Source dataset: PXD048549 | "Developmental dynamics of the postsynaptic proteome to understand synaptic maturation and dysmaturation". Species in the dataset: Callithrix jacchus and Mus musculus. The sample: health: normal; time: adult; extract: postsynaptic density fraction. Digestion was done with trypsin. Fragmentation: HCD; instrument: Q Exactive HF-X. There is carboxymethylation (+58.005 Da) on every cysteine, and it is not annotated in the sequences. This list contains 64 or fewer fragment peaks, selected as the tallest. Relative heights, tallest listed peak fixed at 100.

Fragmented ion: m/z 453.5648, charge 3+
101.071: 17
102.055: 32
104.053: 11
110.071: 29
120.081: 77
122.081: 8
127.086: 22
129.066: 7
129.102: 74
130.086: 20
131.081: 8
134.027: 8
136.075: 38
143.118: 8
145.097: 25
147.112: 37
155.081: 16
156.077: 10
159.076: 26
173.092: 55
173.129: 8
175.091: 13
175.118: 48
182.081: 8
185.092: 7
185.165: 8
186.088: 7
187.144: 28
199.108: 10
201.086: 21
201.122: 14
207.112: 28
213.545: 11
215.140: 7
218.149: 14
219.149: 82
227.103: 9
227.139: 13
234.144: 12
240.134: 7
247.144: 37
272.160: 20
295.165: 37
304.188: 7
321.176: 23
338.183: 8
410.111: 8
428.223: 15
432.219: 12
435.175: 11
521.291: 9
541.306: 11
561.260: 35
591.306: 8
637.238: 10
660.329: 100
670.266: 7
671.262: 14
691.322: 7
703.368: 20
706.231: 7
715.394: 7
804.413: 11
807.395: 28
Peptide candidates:
1. AEPEKTEGVAEAK 0.90
Mods: none; Calculated mass: 1357.6725 Da; Precursor mass error: +0.0 ppm; Explained intensity: 22%; Backbone bonds with an ion: 5 of 12; Protein match: Brain acid soluble protein 1 (BASP1, U3DDQ2); Stretches of unproven order: A1-E2, P3-K5, E7-E11
Fragment assignments:
101.071: 17 "?"
102.055: 32 "Imm-E"
104.053: 11 "?"
110.071: 29 "?"
120.081: 77 "?"
122.081: 8 "?"
127.086: 22 "?"
129.066: 7 "?"
129.102: 74 "y1-18"
130.086: 20 "y1-17"
131.081: 8 "?"
134.027: 8 "?"
136.075: 38 "?"
143.118: 8 "?"
145.097: 25 "?"
147.112: 37 "y1"
155.081: 16 "?"
156.077: 10 "?"
159.076: 26 "?"
173.092: 55 "a2"
173.129: 8 "?"
175.091: 13 "?"
175.118: 48 "?"
182.081: 8 "?"
185.092: 7 "?"
185.165: 8 "?"
186.088: 7 "?"
187.144: 28 "?"
199.108: 10 "?"
201.086: 21 "b2"
201.122: 14 "y2-17"
207.112: 28 "?"
213.545: 11 "?"
215.140: 7 "?"
218.149: 14 "y2"
219.149: 82 "?"
227.103: 9 "?"
227.139: 13 "?"
234.144: 12 "?"
240.134: 7 "?"
247.144: 37 "?"
272.160: 20 "?"
295.165: 37 "?"
304.188: 7 "?"
321.176: 23 "?"
338.183: 8 "?"
410.111: 8 "?"
428.223: 15 "?"
432.219: 12 "?"
435.175: 11 "?"
521.291: 9 "?"
541.306: 11 "?"
561.260: 35 "?"
591.306: 8 "?"
637.238: 10 "?"
660.329: 100 "?"
670.266: 7 "?"
671.262: 14 "?"
691.322: 7 "?"
703.368: 20 "y7"
706.231: 7 "?"
715.394: 7 "?"
804.413: 11 "y8"
807.395: 28 "?"